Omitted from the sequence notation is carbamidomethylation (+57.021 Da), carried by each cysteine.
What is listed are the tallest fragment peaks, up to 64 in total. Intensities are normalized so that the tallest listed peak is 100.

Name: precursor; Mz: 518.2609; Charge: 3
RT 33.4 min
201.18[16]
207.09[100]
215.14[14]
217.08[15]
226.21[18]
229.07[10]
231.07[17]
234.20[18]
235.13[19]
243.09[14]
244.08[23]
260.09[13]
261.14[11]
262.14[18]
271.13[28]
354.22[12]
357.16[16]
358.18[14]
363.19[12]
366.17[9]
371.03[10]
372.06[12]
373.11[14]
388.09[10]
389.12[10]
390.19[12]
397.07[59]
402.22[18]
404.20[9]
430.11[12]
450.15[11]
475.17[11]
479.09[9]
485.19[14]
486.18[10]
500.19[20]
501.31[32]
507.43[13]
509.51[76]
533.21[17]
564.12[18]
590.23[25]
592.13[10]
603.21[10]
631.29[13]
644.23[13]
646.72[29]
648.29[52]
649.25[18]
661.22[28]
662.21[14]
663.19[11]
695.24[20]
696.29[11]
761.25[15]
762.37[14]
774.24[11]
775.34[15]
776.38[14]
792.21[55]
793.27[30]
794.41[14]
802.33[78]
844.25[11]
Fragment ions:
262.14 → y2
363.19 → y3
450.15 → y4
564.12 → y5
695.24 → y6
792.21 → y7
397.07 → y7++
372.06 → b3
485.19 → b4
648.29 → b5
761.25 → b6
244.08 → y2-H2O
631.29 → b5-NH3
215.14 → a2
243.09 → b2 or b4++
649.25 → b5 iso1
696.29 → y6 iso1
793.27 → y7 iso1
Sequences that fit: {"KNELYLPMNSTDK": "near certain, 99%"}
PTMs: none | Molecular formula: C67H109N17O23S | Error: +0.4 ppm | Explained intensity: 31% | Bonds covered: 9 of 12 | Protein: Putative formate dehydrogenase YrhE (yrhE, Q795Y4) | Precursor neutral mass: 1551.761 Da

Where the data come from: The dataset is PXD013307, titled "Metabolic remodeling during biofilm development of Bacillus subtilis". Sample origin: Bacillus subtilis subsp. subtilis NCIB 3610 = ATCC 6051 = DSM 10. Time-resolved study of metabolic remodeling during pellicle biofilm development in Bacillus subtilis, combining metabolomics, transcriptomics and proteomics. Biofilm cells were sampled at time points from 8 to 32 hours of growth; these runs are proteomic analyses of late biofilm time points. The sample: strain: NCIB 3610; material: pellicle biofilm cells; time: 28 h. The proteins were cleaved with trypsin. Peptide fragmentation: HCD. Expect fragment mass errors of up to 0.5 m/z.